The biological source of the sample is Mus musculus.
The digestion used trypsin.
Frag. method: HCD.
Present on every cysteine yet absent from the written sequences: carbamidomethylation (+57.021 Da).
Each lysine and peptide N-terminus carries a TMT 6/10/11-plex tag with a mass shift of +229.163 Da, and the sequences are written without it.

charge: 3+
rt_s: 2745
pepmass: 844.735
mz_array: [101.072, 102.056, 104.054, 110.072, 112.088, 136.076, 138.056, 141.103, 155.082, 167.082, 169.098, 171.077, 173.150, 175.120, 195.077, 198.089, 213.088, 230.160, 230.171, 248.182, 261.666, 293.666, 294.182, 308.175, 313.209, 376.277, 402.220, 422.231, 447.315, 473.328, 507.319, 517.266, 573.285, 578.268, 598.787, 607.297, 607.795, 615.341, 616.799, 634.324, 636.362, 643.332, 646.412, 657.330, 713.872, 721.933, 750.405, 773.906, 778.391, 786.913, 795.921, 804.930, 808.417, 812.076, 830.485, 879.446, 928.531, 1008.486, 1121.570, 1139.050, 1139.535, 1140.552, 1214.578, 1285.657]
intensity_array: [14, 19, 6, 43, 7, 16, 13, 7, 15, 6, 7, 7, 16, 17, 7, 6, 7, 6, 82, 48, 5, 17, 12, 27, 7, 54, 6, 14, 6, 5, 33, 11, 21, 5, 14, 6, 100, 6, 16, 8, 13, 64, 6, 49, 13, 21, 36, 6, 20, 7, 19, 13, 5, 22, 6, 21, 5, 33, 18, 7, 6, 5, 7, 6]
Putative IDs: {"NRDVEMGNS[Phospho]VIEENEMK": "99%"}
Chemical formula: C95[13C]8H173N26[15N]2O39PS2
Calculated monoisotopic mass: 2531.1803 Da
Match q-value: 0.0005
Protein: Excitatory amino acid transporter 1 (Slc1a3, P56564)
Protein positions: 504-520
Organism: Mus musculus
Observed mass: 2531.183 Da
Order not shown by the fragments: N1-D3, V4-E5, M6-N8, S9-V10
Identified fragments: immonium E (102.056); immonium M (104.054); immonium R-NH3 (112.088); tag ion (230.171); b3++ (308.175); y1 (376.277); b5++ (422.231); y2 (507.319); b8++ (573.285); b9-H3PO4++ (607.795); b3 (615.341); y3 (636.362); b10-H3PO4++ (657.330); b11-H3PO4++ (713.872); y4 (750.405); b12-H3PO4++ (778.391); precursor-H3PO4+++ (812.076); y5 (879.446); y6 (1008.486); y7 (1121.570); b9-H3PO4 (1214.578)